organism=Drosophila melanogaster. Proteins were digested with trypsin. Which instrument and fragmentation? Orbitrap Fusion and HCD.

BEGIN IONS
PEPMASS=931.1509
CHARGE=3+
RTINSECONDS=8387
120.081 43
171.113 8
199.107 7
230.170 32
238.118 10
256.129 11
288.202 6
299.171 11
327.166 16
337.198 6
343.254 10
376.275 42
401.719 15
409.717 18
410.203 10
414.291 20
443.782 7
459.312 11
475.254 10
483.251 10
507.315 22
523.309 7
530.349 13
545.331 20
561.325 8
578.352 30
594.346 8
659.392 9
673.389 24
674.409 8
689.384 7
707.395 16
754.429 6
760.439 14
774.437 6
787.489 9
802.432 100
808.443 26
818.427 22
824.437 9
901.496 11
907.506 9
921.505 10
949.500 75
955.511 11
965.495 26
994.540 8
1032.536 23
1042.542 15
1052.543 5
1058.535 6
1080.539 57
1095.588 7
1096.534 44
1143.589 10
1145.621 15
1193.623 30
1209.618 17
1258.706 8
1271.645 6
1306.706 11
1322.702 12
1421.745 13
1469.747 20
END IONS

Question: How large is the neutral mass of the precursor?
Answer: 2790.431 Da, obtained as 3 × (m/z − 1.00728).

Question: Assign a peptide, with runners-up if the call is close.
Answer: [TMT6plex]-LAMQEFM[Oxidation]ILPTGATSFTEAMK[TMT6plex]
How sure: 0.99
Alternatives: none in contention

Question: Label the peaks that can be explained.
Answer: 120.081 is immonium F | 171.113 is internal PT-CO | 199.107 is internal PT | 230.170 is tag ion | 238.118 is internal PTG-H2O | 256.129 is internal PTG | 327.166 is internal PTGA | 343.254 is b1 | 376.275 is y1 | 414.291 is b2 | 507.315 is y2 | 545.331 is b3 | 561.325 is y3-NH3 | 578.352 is y3 | 673.389 is b4 | 689.384 is y4-H2O | 707.395 is y4 | 774.437 is a5 | 802.432 is b5 | 808.443 is y5 | 921.505 is a6 | 949.500 is b6 | 955.511 is y6 | 1032.536 is b7-CH4SO | 1042.542 is y7 | 1096.534 is b7 | 1143.589 is y8 | 1145.621 is b8-CH4SO | 1209.618 is b8 | 1258.706 is b9-CH4SO | 1271.645 is y10 | 1322.702 is b9 | 1469.747 is y12

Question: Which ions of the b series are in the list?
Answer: b1, b2, b3, b4, b5, b6, b7, b8 and b9.